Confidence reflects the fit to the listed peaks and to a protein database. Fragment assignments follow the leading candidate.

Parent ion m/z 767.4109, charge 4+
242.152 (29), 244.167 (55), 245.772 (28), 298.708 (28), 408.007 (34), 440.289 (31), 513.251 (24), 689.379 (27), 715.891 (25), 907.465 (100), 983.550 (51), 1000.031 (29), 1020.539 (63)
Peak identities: y2 = 244.167; y4 = 440.289; y9 = 983.550; b9 = 907.465; b10 = 1020.539; b7-H2O = 689.379; internal LQ = 242.152
Assignment: HGLANLTAELLQQGANPNLQTEEALPVPK
Match confidence: weak
Measured neutral mass: 3065.614 Da

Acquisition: Sample organism: Mus musculus. Proteolysis: trypsin. MS/MS on Orbitrap Exploris 480, fragmentation by HCD.